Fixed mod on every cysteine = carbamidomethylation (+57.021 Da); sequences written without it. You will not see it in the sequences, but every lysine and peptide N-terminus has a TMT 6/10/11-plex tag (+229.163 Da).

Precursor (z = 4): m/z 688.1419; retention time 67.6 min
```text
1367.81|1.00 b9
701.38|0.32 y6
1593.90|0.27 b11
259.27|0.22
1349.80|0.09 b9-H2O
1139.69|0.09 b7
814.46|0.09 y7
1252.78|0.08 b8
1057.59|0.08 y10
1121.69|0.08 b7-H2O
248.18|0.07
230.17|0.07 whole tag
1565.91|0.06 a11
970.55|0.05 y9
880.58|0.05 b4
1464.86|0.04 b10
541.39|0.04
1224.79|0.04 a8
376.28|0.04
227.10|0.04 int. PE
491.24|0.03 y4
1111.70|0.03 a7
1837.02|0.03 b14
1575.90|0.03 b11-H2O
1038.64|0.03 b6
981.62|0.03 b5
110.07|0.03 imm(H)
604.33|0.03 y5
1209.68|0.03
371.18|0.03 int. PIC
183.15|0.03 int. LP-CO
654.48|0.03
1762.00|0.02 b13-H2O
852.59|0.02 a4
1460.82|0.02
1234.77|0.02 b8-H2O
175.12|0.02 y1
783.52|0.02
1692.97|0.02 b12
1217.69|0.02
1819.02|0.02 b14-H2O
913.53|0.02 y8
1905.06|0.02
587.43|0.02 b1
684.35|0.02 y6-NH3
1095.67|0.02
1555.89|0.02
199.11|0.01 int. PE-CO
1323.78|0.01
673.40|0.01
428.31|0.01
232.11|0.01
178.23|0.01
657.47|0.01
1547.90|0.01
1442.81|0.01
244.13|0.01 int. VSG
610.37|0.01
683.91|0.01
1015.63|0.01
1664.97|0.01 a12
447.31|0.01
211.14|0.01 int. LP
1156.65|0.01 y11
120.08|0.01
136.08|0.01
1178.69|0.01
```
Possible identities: {"KVGHTGTLDPEVSGVLPICVGR": 0.99}
Molecular formula: C115[13C]8H207N31[15N]2O35S
Precursor mass error: +0.8 ppm
From protein: tRNA pseudouridine synthase B (truB, P32732)
Position in protein: 31-52
Residues the ladder does not order: V2-H4, C19-G21

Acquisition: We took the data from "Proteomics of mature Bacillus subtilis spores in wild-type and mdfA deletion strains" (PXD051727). The specimen is from Bacillus subtilis PY79. Protein cleavage by trypsin. For these measurements the instrument was Orbitrap Fusion.